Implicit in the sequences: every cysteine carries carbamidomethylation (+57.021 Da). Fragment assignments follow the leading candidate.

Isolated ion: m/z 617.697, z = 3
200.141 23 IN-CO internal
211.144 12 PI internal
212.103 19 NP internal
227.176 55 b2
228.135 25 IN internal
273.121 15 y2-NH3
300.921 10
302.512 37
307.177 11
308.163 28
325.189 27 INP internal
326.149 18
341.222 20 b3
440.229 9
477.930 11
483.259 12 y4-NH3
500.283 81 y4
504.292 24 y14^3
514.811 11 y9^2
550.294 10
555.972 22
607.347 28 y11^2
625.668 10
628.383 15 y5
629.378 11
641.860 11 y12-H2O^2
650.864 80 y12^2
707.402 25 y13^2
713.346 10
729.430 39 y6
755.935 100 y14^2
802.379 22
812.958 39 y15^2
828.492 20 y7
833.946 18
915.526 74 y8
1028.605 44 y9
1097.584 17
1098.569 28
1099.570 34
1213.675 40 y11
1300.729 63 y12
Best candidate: IINPISGQLSVTKPLDR (confidence 0.99)
Mods: none; Elemental formula: C82H143N23O25; Theoretical neutral mass: 1850.0625 Da; Bonds covered: 11 of 16; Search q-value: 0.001; Source protein: Cadherin-2 (CDH2, P19022); Species: Homo sapiens; Neutral mass: 1850.069 Da

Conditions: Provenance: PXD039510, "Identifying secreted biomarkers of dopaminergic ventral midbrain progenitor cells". Source organism: Homo sapiens. Recorded for this sample: method: label-free LC-MS/MS, Q Exactive HF-X. Enzymatic digestion was performed using trypsin. For these spectra the fragmentation method was HCD.